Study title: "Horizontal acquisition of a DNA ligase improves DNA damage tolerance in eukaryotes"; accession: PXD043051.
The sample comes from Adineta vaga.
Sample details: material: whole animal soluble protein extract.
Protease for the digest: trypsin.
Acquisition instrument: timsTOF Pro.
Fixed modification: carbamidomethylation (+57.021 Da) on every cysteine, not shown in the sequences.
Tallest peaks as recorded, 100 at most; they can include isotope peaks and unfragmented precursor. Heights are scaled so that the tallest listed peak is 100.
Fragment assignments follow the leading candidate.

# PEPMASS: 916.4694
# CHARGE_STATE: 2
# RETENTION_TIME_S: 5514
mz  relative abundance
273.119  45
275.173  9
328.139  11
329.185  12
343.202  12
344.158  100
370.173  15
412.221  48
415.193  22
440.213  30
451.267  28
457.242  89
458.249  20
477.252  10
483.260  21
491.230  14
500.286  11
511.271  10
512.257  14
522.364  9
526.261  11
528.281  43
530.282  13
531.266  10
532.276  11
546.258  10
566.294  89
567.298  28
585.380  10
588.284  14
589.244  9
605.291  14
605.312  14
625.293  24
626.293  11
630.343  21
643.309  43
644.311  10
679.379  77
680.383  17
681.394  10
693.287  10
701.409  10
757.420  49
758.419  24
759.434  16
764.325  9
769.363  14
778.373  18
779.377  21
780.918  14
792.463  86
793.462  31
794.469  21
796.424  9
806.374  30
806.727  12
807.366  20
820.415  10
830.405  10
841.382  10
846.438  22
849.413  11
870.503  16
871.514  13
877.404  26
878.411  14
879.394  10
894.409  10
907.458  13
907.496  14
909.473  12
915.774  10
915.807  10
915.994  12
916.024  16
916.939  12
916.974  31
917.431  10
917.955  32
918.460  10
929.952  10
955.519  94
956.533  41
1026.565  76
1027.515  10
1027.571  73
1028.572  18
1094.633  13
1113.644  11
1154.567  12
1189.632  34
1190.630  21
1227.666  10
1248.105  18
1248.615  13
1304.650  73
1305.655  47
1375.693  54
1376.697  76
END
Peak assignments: 273.119: b3, 344.158: b4, 440.213: b5-NH3, 451.267: y3, 457.242: b5, 458.249: b5 M+1, 500.286: a6, 528.281: b6, 566.294: y4, 567.298: y4 M+1, 625.293: b7-H2O, 626.293: b7-H2O M+1, 643.309: b7, 644.311: b7 M+1, 679.379: y5, 680.383: y5 M+1, 778.373: a8, 792.463: y6, 793.462: y6 M+1, 794.469: y6 M+2, 806.374: b8, 849.413: a9, 877.404: b9, 878.411: b9 M+1, 907.458: parent-H2O^2, 955.519: y7, 1026.565: y8, 1027.571: y8 M+1, 1028.572: y8 M+2, 1189.632: y9, 1190.630: y9 M+1, 1304.650: y10, 1305.655: y10 M+1, 1375.693: y11, 1376.697: y11 M+1
Possible identities:
1. SGQALADYAYLLDYIR | 0.99
Modified residues: none
Formula: C84H126N20O26
Precursor mass error: +4.9 ppm
Bonds covered: 11 of 15
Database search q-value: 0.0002
Measured neutral mass: 1830.924 Da
Peptide ends: one end was not made by the enzyme